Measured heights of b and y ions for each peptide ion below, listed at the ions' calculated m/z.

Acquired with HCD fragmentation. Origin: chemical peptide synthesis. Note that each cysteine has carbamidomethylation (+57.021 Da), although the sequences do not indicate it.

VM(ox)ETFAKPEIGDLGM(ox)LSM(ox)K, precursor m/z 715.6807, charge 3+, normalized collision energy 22
147.113 5 y1
247.111 74 b2
294.148 4 y2
349.664 1 y6^2
376.154 25 b3
381.180 10 y3
406.206 5 y7^2
460.731 1 b8^2
463.720 2 y8^2
477.201 13 b4
492.230 5 y9^2
494.264 5 y4
525.252 4 b9^2
548.772 5 y10^2
581.794 11 b10^2
610.305 6 b11^2
624.270 7 b5
641.300 3 y5
661.820 24 y12^2
667.818 22 b12^2
698.321 40 y6
724.361 13 b13^2
725.868 13 y13^2
752.871 2 b14^2
761.386 25 y14^2
811.405 12 y7
823.402 4 b7
826.389 2 b15^2
834.920 24 y15^2
882.931 3 b16^2
885.444 33 y16^2
920.455 2 b8
926.432 7 y8
926.447 7 b17^2
949.966 100 y17^2
983.454 16 y9
999.965 2 b18^2
1023.483 8 y18^2
1049.497 4 b9
1096.538 1 y10
1162.581 3 b10
1322.633 5 y12
1334.630 2 b12

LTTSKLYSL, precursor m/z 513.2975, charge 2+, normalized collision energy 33
132.102 57 y1
215.139 81 b2
219.134 65 y2
382.197 23 y3
495.281 26 y4
531.314 41 b5
623.376 29 y5
644.398 13 b6
710.408 42 y6
807.461 12 b7
811.456 100 y7
894.493 15 b8
912.504 44 y8

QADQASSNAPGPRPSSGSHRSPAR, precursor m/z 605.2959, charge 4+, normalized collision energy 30
172.108 8 y3^2
175.119 4 y1
200.103 9 b2
315.130 17 b3
515.938 14 y15^3
539.617 8 y16^3
577.631 11 y17^3
606.642 29 y18^3
635.653 100 y19^3
659.332 78 y20^3
702.018 17 y21^3
740.360 43 y22^3
764.039 13 y23^3

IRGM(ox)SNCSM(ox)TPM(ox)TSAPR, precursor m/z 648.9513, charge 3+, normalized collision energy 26
175.119 1 y1
270.192 4 b2
272.172 13 y2
327.214 1 b3
338.166 6 b6^2
343.209 8 y3
388.192 83 y7^2
418.181 7 b7^2
430.241 10 y4
438.716 14 y8^2
461.697 5 b8^2
474.249 3 b4
512.234 3 y9^2
531.289 17 y5
535.215 12 b9^2
555.750 2 y10^2
561.281 4 b5
585.739 20 b10^2
634.265 2 b11^2
635.765 5 y11^2
675.324 18 b6
678.324 8 y6
707.783 3 b12^2
736.302 1 y13^2
758.307 1 b13^2
775.377 100 y7
801.823 1 b14^2
835.355 12 b7
838.331 1 y15^2
876.424 25 y8
916.381 1 y16^2
922.387 12 b8
1023.460 11 y9
1069.422 10 b9
1110.492 5 y10
1170.470 24 b10
1270.522 1 y11

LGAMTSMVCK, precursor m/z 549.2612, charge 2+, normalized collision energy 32
147.113 25 y1
171.113 86 b2
242.150 74 b3
307.143 61 y2
406.212 22 y3
428.690 4 y7^2
537.252 15 y4
624.284 47 y5
725.332 100 y6
856.373 54 y7
927.410 38 y8
984.431 91 y9

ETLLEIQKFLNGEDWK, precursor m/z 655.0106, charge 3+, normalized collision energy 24
147.113 2 y1
231.098 8 b2
333.192 19 y2
344.182 8 b3
374.667 3 y6^2
448.219 3 y3
457.266 3 b4
478.277 1 b8^2
551.811 1 b9^2
568.790 13 y9^2
577.262 1 y4
586.308 3 b5
632.820 21 y10^2
634.283 14 y5
689.362 66 y11^2
748.326 37 y6
753.883 100 y12^2
810.425 60 y13^2
827.451 1 b7
861.410 12 y7
866.967 37 y14^2
917.491 4 y15^2
955.546 1 b8
1008.479 8 y8
1102.614 2 b9
1136.573 4 y9
1264.632 1 y10

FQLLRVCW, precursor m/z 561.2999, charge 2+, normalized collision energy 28
205.097 7 y1
276.134 44 b2
329.705 1 b5^2
365.128 8 y2
389.218 6 b3
459.255 1 b7^2
464.196 1 y3
487.766 1 y7^2
502.302 1 b4
620.297 11 y4
658.404 7 b5
733.381 34 y5
757.472 5 b6
846.465 100 y6
917.503 6 b7
974.524 8 y7

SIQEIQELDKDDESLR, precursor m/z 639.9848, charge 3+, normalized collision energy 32
175.119 25 y1
201.123 73 b2
288.203 6 y2
329.182 20 b3
375.235 24 y3
431.717 15 y7^2
458.225 12 b4
489.230 18 y8^2
504.278 41 y4
545.772 19 y9^2
571.309 1 b5
610.294 42 y10^2
619.305 35 y5
674.323 39 y11^2
730.865 73 y12^2
734.332 45 y6
795.386 78 y13^2
859.416 100 y14^2
862.427 40 y7
915.958 1 y15^2
977.453 43 y8
1090.537 31 y9
1219.580 26 y10
1347.639 14 y11
1460.723 6 y12

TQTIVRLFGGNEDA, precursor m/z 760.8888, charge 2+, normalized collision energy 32
205.082 16 y2
230.114 100 b2
331.161 35 b3
334.124 6 y3
444.245 6 b4
505.189 3 y5
562.210 7 y6
699.415 28 b6
709.279 6 y7
812.499 22 b7
822.363 4 y8
959.567 51 b8
978.464 27 y9
1016.589 20 b9
1073.610 14 b10
1077.532 47 y10
1187.653 19 b11
1190.616 29 y11
1291.664 87 y12
1316.696 11 b12

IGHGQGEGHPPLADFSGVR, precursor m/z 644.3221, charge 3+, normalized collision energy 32
171.113 1 b2
175.119 5 y1
308.172 9 b3
331.209 1 y3
365.193 2 b4
418.241 1 y4
437.202 9 b9^2
481.259 16 y9^2
485.728 1 b10^2
493.252 3 b5
529.785 100 y10^2
534.255 1 b11^2
550.273 1 b6
565.309 12 y5
590.797 1 b12^2
598.315 2 y11^2
626.315 2 b13^2
626.825 3 y12^2
679.316 4 b7
680.336 6 y6
683.829 1 b14^2
691.347 1 y13^2
719.857 3 y14^2
736.337 7 b8
751.373 11 y7
757.363 1 b15^2
783.887 1 y15^2
812.397 20 y16^2
829.390 2 b17^2
864.457 8 y8
873.396 20 b9
880.927 1 y17^2
909.438 2 y18^2
961.510 27 y9
1058.563 25 y10
1195.622 1 y11

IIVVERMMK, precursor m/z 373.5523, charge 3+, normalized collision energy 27
147.113 24 y1
227.175 15 b2
278.153 4 y2
283.151 1 y4^2
326.244 1 b3
347.672 2 y5^2
355.732 1 b6^2
397.207 32 y6^2
409.194 1 y3
446.741 100 y7^2
503.283 29 y8^2
565.295 10 y4
694.337 57 y5
710.456 1 b6
793.406 79 y6
892.474 13 y7